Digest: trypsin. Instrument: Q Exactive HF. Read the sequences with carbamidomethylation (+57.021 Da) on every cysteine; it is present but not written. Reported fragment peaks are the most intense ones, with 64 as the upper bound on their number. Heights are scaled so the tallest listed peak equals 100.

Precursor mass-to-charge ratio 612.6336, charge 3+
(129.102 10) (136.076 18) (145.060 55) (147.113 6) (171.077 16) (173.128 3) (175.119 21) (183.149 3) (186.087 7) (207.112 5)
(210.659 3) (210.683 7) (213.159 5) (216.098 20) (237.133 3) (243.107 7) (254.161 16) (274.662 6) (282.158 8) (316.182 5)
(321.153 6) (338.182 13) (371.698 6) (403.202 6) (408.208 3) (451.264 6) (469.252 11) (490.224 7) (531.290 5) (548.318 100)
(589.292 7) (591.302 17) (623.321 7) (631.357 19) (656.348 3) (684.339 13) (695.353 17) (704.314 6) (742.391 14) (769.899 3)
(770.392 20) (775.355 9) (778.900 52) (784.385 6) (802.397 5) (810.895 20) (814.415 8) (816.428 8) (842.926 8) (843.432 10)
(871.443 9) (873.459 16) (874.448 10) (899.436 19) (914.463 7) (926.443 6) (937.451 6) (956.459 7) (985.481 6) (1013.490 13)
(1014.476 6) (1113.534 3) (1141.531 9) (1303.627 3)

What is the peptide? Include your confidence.
SGAPRPGFEGGQM(+15.99)PLYR (0.99)

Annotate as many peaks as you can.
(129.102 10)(?) (136.076 18)(imm(Y)) (145.060 55)(b2) (147.113 6)(?) (171.077 16)(?) (173.128 3)(?) (175.119 21)(y1) (183.149 3)(?) (186.087 7)(int(GQ)) (207.112 5)(?)
(210.659 3)(?) (210.683 7)(?) (213.159 5)(?) (216.098 20)(b3) (237.133 3)(?) (243.107 7)(int(GGQ)) (254.161 16)(int(PR)) (274.662 6)(y4²⁺) (282.158 8)(?) (316.182 5)(?)
(321.153 6)(y2-NH3) (338.182 13)(y2) (371.698 6)(?) (403.202 6)(?) (408.208 3)(?) (451.264 6)(y3) (469.252 11)(b5) (490.224 7)(?) (531.290 5)(y4-NH3) (548.318 100)(y4)
(589.292 7)(?) (591.302 17)(precursor-CH4SO³⁺) (623.321 7)(b7) (631.357 19)(y5-CH4SO) (656.348 3)(?) (684.339 13)(?) (695.353 17)(y5) (704.314 6)(?) (742.391 14)(?) (769.899 3)(?)
(770.392 20)(b8) (775.355 9)(?) (778.900 52)(y14-CH4SO²⁺) (784.385 6)(?) (802.397 5)(y14-NH3²⁺) (810.895 20)(y14²⁺) (814.415 8)(?) (816.428 8)(?) (842.926 8)(?) (843.432 10)(?)
(871.443 9)(a9) (873.459 16)(y8-CH4SO) (874.448 10)(?) (899.436 19)(b9) (914.463 7)(?) (926.443 6)(?) (937.451 6)(y8) (956.459 7)(b10) (985.481 6)(a11) (1013.490 13)(b11)
(1014.476 6)(?) (1113.534 3)(a12) (1141.531 9)(b12) (1303.627 3)(?)

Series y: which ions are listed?
y1, y2, y3, y4, y5, y8 and y14.

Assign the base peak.
m/z 548.318 = y4; the last 4 residues (PLYR), charge 1+.

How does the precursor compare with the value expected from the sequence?
The calculated m/z comes out at 612.6334, for an error of +0.3 ppm.

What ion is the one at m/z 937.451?
The peak at m/z 937.451 is y8: the last 8 residues (GGQMPLYR), charge 1+.